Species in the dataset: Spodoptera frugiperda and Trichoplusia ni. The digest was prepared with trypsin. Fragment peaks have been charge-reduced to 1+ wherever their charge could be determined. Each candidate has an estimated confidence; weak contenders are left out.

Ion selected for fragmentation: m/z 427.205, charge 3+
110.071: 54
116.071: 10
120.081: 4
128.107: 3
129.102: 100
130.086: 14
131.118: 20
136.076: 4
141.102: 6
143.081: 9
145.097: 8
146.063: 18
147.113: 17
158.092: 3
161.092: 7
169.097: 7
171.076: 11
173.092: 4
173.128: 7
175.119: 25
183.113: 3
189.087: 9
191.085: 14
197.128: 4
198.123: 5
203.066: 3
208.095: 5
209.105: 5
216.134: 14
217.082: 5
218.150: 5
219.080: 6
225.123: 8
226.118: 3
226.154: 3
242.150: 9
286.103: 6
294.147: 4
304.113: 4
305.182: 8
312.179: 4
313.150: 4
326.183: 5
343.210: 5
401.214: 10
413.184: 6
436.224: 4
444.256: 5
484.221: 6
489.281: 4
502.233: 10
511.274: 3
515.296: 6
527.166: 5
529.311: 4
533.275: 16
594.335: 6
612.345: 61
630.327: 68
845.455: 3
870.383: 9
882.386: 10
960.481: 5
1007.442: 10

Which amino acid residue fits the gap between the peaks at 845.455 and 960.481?
The gap is 115.026, which matches aspartate (D), residue mass 115.027.

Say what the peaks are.
147.113 (y_1) | 218.150 (y_2) | 305.182 (y_3) | 436.224 (y_4) | 533.275 (y_5) | 630.327 (y_6) | 845.455 (y_8) | 960.481 (y_9) | 219.080 (b_2) | 129.102 (y_1-H2O) | 130.086 (y_1-NH3) | 191.085 (a_2) | 286.103 (internal STD-H2O) | 304.113 (internal STD) | 413.184 (internal PPMS) | 484.221 (internal PPMSA)

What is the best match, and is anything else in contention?
MSTDSKPPMSAK
Confidence: 99%

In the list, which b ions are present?
b2.

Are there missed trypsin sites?
No missed cleavages.